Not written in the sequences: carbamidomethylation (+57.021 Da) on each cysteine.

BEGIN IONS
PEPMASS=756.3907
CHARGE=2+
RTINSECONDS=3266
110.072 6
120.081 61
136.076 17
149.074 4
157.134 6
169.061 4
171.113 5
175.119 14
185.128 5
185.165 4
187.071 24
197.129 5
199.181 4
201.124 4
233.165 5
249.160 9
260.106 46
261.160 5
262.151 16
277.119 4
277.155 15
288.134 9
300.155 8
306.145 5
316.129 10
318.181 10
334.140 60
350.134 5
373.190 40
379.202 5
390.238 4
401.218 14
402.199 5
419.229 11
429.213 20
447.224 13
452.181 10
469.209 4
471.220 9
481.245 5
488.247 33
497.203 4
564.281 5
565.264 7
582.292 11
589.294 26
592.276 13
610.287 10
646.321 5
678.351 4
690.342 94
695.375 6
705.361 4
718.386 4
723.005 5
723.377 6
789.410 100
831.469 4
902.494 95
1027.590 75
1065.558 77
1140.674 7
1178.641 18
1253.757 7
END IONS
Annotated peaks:
- 175.119: y1 +R
- 262.151: y2 +S
- 488.247: y4 +PE
- 589.294: y5 +T
- 690.342: y6 +T
- 789.410: y7 +V
- 902.494: y8 +L
- 1065.558: y9 +Y
- 1178.641: y10 +L
- 187.071: b2 +EG
- 334.140: b3 +F
- 447.224: b4 +L
- 610.287: b5 +Y
- 723.377: b6 +L
- 471.220: y4-17
- 169.061: b2-18
- 316.129: b3-18
- 429.213: b4-18
- 592.276: b5-18
- 705.361: b6-18
- 306.145: a3
- 419.229: a4
- 582.292: a5
- 695.375: a6
- 201.124: int(VT)
- 233.165: int(FL-28)
- 249.160: int(LY-28)
- 261.160: int(FL)
- 277.155: int(LY)
- 300.155: int(TTP)
- 318.181: int(GFL)
- 390.238: int(LYL)
- 481.245: int(GFLY)
- 120.081: F immonium
- 136.076: Y immonium
Peptide call: EGFLYLVTTPESR (99%)
Molecular formula: C69H106N16O22; Monoisotopic mass: 1510.7668 Da; Intensity explained: 73%; Bonds covered: 10 of 12; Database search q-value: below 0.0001; Source protein: 3-hydroxyacyl-CoA dehydrogenase (H16_A1526, Q0KBG3); Taxon: Cupriavidus necator; Residues whose order the peaks leave open: E1-G2, P10-E11

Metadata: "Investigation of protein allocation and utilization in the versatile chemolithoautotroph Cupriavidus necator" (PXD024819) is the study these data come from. The sample originates from Cupriavidus necator H16. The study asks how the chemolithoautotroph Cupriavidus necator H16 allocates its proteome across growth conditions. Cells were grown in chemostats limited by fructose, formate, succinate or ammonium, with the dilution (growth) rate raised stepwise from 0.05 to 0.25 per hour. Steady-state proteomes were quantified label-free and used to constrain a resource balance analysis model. Sample details: strain: H16 (DSM 428); genome: GCA_000009285.2; material: whole cells; setting: chemostat steady state; medium: minimal medium, ammonium limitation (fructose carbon source); dilution rate: 0.25 per hour. Digestion protease: trypsin. Note that the data were acquired on Q Exactive HF with HCD fragmentation.